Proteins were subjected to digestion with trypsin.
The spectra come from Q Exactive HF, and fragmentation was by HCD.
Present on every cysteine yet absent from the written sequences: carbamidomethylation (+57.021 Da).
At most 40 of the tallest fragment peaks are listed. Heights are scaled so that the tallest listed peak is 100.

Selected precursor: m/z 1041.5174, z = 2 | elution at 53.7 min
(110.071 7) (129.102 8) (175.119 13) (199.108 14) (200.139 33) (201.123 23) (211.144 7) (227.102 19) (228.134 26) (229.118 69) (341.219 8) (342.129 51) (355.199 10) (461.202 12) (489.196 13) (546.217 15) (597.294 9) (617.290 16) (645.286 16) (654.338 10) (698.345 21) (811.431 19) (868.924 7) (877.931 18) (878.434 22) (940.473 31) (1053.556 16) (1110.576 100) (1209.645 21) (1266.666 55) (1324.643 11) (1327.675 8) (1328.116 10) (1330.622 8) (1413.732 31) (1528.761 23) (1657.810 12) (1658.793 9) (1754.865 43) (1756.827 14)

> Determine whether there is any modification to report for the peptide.
None.

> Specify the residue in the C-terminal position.
Arginine, i.e. R.

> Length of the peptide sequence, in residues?
It has 19 residues.

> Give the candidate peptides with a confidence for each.
VEVPEDFGVGLEITSYTAR - secure

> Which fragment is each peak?
- 1110.576: y10
- 229.118: b2
- 1266.666: y12
- 342.129: int PED
- 1754.865: y16
- 1413.732: y13
- 940.473: y8
- 1528.761: y14
- 201.123: a2
- 878.434: y16²⁺+i
- 698.345: y6
- 1209.645: y11
- 811.431: y7
- 227.102: int PE
- 877.931: y16²⁺
- 645.286: int PEDFGV
- 1053.556: y9
- 546.217: int PEDFG
- 199.108: int PE-CO
- 175.119: y1
- 489.196: int PEDF
- 1657.810: y15
- 597.294: y5
- 868.924: y16-H2O²⁺